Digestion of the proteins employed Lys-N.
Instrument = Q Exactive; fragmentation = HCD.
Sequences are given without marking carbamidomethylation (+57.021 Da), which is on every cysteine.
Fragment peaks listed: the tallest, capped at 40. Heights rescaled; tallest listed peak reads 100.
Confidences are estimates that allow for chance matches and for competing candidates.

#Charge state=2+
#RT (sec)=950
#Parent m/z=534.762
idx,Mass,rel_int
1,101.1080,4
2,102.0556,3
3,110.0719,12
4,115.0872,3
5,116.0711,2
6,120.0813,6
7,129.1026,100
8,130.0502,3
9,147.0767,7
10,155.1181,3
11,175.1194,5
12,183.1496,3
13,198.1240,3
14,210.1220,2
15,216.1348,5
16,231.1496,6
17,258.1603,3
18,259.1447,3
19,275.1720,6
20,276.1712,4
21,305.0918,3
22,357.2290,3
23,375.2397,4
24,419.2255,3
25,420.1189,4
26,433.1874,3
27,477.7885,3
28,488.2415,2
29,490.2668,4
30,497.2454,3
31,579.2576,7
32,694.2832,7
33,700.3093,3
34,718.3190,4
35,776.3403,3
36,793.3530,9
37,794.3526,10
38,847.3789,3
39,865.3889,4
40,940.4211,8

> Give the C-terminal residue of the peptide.
G, glycine.

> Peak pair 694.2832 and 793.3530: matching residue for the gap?
The observed gap, 99.0698, agrees with the residue mass of valine (V), 99.0684.

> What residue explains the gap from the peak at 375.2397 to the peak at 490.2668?
The match is aspartate (D): gap 115.0271, residue mass 115.0269.

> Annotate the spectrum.
a1 = 101.1080, F immonium = 120.0813, y2 = 147.0767, b2-18 = 258.1603, b2-17 = 259.1447, y3 = 275.1720, b2 = 276.1712, internal CGS = 305.0918, b3-18 = 357.2290, b3 = 375.2397, y5 = 419.2255, internal DCGS = 420.1189, internal CGSK = 433.1874, b9-18^2 = 488.2415, b4 = 490.2668, b9^2 = 497.2454, y6 = 579.2576, y7 = 694.2832, b7-18 = 776.3403, y8 = 793.3530, b7 = 794.3526, y9 = 940.4211

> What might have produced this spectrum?
KFVDCGSKAG
Reliability: 99%

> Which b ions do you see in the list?
b2, b3, b4, b7 and b9.

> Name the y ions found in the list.
y2, y3, y5, y6, y7, y8 and y9.